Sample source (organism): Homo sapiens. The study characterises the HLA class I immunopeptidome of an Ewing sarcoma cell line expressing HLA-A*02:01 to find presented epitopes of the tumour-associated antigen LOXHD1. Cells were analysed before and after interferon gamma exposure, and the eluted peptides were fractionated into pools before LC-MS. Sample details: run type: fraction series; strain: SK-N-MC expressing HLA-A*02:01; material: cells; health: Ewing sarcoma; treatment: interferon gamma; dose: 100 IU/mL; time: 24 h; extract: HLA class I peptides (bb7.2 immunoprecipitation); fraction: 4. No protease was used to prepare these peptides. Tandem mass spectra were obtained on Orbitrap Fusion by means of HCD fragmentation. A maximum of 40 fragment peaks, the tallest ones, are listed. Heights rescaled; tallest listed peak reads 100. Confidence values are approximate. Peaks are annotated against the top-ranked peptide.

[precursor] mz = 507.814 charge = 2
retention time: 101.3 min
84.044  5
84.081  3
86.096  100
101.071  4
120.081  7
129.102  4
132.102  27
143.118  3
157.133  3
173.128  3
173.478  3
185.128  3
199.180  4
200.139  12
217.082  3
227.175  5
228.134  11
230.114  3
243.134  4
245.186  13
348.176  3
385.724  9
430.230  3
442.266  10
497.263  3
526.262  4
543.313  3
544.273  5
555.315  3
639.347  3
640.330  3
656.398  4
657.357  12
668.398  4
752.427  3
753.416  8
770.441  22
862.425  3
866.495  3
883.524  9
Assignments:
* 132.102 = y1 +I
* 245.186 = y2 +L
* 430.230 = b4
* 544.273 = b5 +N
* 657.357 = b6 +L
* 770.441 = b7 +L
* 883.524 = b8 +L
* 227.175 = y2-H2O
* 526.262 = b5-H2O
* 639.347 = b6-H2O
* 640.330 = b6-NH3
* 752.427 = b7-H2O
* 753.416 = b7-NH3
* 866.495 = b8-NH3
* 101.071 = a1
* 200.139 = NL-CO internal
* 228.134 = NL internal
* 84.044 = Q-NH3 immonium
* 86.096 = L/I immonium
Putative peptide: QLTSNLLLI, strong
Calculated monoisotopic mass: 1013.6121 Da; Matched intensity: 74%; Bonds covered: 5 of 8; From protein: Hypoxia-inducible factor 1-alpha inhibitor (HIF1AN, Q9NWT6)